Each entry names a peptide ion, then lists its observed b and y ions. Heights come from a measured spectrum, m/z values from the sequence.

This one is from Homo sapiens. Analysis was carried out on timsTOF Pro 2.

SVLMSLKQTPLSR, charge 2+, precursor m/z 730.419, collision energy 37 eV
{300.19, 75.00} [b3],
{472.29, 100.00} [y4],
{518.26, 54.98} [b5],
{573.34, 62.01} [y5],
{631.35, 60.01} [b6],
{701.39, 66.02} [y6],
{829.49, 56.98} [y7],
{887.50, 49.00} [b8],
{942.57, 21.00} [y8],
{1029.61, 46.00} [y9],
{1160.65, 58.98} [y10],
{1273.73, 47.00} [y11]

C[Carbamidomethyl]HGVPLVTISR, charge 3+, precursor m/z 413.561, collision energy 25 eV
{262.15, 25.00} [y2],
{276.12, 54.88} [b5++],
{298.10, 100.00} [b2],
{332.67, 40.28} [b6++],
{355.12, 21.53} [b3],
{375.24, 95.85} [y3],
{454.19, 82.62} [b4],
{476.28, 100.00} [y4],
{551.24, 33.33} [b5],
{575.35, 89.60} [y5],
{664.32, 63.18} [b6],
{688.44, 34.72} [y6],
{763.39, 18.75} [b7]

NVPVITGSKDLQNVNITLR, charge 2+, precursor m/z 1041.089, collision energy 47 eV
{502.33, 44.68} [y4],
{523.32, 65.97} [b5],
{616.38, 70.21} [y5],
{624.37, 44.68} [b6],
{681.39, 55.32} [b7],
{715.45, 61.72} [y6],
{829.49, 61.72} [y7],
{896.52, 47.88} [b9],
{957.55, 51.07} [y8],
{1011.55, 43.63} [b10],
{1070.63, 100.00} [y9],
{1124.63, 67.04} [b11],
{1185.66, 28.74} [y10],
{1457.81, 42.55} [y13]

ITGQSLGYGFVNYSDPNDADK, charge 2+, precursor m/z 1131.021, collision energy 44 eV
{262.14, 23.96} [y2],
{333.18, 80.22} [y3],
{448.20, 81.25} [y4],
{487.25, 47.92} [b5],
{562.25, 10.42} [y5],
{600.34, 60.40} [b6],
{657.36, 38.55} [b7],
{659.30, 100.00} [y6],
{774.33, 53.12} [y7],
{820.42, 88.53} [b8],
{861.36, 56.25} [y8],
{877.44, 42.70} [b9],
{1024.42, 62.50} [y9],
{1024.51, 64.60} [b10],
{1123.58, 43.75} [b11],
{1138.46, 27.08} [y10],
{1237.53, 51.03} [y11],
{1237.62, 23.96} [b12],
{1441.62, 35.42} [y13],
{1487.72, 27.08} [b14],
{1602.74, 22.91} [b15],
{1604.69, 72.90} [y14],
{1661.71, 27.08} [y15]

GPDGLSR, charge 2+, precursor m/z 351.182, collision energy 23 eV
{262.15, 32.15} [y2],
{270.11, 64.31} [b3],
{375.24, 48.56} [y3],
{432.26, 97.12} [y4],
{547.28, 100.00} [y5]